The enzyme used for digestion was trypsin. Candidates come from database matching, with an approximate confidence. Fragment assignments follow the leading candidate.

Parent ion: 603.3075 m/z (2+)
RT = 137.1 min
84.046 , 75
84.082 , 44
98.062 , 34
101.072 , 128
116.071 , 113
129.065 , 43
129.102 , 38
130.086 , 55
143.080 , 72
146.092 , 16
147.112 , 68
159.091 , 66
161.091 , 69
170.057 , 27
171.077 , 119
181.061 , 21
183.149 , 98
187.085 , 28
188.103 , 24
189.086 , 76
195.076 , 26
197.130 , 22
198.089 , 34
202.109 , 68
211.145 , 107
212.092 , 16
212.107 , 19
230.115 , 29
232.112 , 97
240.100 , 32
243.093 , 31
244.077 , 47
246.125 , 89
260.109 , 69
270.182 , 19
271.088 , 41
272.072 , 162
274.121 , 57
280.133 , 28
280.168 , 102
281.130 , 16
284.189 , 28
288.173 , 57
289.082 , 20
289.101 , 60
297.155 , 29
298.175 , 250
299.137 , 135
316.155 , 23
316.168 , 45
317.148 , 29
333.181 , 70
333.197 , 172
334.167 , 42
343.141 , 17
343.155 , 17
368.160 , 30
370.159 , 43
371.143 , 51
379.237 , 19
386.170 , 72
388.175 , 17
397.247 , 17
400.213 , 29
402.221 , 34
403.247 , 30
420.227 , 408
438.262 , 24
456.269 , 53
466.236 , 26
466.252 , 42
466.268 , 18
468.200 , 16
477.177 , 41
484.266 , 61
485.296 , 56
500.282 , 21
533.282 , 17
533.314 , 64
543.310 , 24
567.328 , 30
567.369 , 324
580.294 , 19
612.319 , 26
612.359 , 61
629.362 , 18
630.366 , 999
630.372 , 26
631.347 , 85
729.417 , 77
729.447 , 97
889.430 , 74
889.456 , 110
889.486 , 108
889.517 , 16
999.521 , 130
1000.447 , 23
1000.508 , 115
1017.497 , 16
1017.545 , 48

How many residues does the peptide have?
The peptide is 10 residues long.

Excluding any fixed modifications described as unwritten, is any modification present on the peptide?
Yes, it has carbamidomethylation on C4.

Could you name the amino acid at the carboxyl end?
Lysine [K].

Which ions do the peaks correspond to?
| m/z | ion |
|---|---|
| 147.11 | y1 +K |
| 333.20 | y2 +W |
| 420.23 | y3 +S |
| 533.31 | y4 +L |
| 630.37 | y5 +P |
| 729.42 | y6 +V |
| 889.46 | y7 +C[Carbamidomethyl] |
| 1017.50 | y8 +Q |
| 189.09 | b2 +ST |
| 317.15 | b3 +Q |
| 477.18 | b4 +C[Carbamidomethyl] |
| 129.10 | y1-H2O |
| 130.09 | y1-NH3 |
| 316.17 | y2-NH3 |
| 402.22 | y3-H2O |
| 612.36 | y5-H2O |
| 999.52 | y8-H2O |
| 1000.51 | y8-NH3 |
| 171.08 | b2-H2O |
| 299.14 | b3-H2O |
| 161.09 | a2 |
| 183.15 | internal PL-CO |
| 197.13 | internal VP |
| 211.15 | internal PL |
| 212.11 | internal TQ-H2O |
| 230.12 | internal TQ |
| 232.11 | internal C[Carbamidomethyl]V-CO |
| 246.13 | internal SW-CO |
| 260.11 | internal C[Carbamidomethyl]V |
| 274.12 | internal SW |
| 280.17 | internal PLS-H2O |
| 289.10 | internal QC[Carbamidomethyl] |
| 298.18 | internal PLS |
| 397.25 | internal VPLS |
| 84.05 | Imm-Q-NH3 |
| 84.08 | Imm-K-NH3 |
| 101.07 | Imm-Q |
| 159.09 | Imm-W |

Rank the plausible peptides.
#1 STQC[Carbamidomethyl]VPLSWK	99%

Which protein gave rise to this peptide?
Very low-density lipoprotein receptor isoform X1 (vldlr.L, A0A1L8HY46), residues 123 to 132.